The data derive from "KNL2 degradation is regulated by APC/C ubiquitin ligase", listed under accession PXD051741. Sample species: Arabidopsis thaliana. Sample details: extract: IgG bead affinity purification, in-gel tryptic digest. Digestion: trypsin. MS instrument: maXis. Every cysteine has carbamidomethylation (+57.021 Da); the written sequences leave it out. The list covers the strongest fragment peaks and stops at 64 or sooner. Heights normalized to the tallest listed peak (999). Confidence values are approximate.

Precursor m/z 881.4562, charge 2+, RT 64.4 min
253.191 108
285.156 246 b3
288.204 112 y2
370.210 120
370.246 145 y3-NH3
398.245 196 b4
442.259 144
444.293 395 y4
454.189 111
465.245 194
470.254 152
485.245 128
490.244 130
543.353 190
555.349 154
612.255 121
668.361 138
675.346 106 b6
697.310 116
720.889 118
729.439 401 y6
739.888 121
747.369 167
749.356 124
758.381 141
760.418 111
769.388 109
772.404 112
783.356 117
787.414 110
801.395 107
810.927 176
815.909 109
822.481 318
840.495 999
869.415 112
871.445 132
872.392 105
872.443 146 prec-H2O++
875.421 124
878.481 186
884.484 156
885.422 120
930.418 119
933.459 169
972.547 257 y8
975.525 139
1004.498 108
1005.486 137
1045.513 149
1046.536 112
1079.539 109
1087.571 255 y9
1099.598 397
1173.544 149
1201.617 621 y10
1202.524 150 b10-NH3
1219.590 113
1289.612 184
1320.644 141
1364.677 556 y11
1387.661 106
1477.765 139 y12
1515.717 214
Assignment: VNALYNDGWWVGVIR
Confidence: very high, 99%
Elemental formula: C83H120N22O21
Theoretical neutral mass: 1760.8998 Da
Precursor error: -1.1 ppm
Share of listed intensity explained: 32%
Bond coverage: 8 of 14
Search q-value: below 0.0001
Measured neutral mass: 1760.898 Da
Stretches of unproven order: V1-A3, G8-W9, W10-V11, G12-V13, I14-R15
Further peaks fit a co-eluting peptide: THGYLAPIIDQLTNTALDSEVTNR, charge 3, m/z 881.45; its peaks: 933.459 (y8); 1004.498 (y9); 1219.590 (y11); 1320.644 (y12)